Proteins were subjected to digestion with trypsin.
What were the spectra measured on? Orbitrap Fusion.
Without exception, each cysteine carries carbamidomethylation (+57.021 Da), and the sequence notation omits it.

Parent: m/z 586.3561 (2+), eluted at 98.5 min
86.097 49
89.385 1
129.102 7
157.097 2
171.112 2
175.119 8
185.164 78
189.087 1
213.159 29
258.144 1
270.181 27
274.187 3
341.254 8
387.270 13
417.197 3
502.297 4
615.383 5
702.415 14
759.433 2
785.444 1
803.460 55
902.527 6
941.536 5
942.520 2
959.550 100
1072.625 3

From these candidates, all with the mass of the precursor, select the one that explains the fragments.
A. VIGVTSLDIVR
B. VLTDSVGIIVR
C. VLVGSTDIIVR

A, peptide VIGVTSLDIVR. Matched b and y ions: 13 for A, 7 for B and 9 for C.

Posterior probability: 99%
Interpreted peaks:
  175.119 y1
  274.187 y2
  387.270 y3
  502.297 y4
  615.383 y5
  702.415 y6
  803.460 y7
  902.527 y8
  959.550 y9
  1072.625 y10
  213.159 b2
  270.181 b3
  785.444 b8
  941.536 y9-H2O
  942.520 y9-NH3
  185.164 a2
  129.102 GV-CO internal
  157.097 GV internal
  171.112 IG internal
  189.087 TS internal
  258.144 GVT internal
  417.197 TSLD internal
  86.097 immonium L/I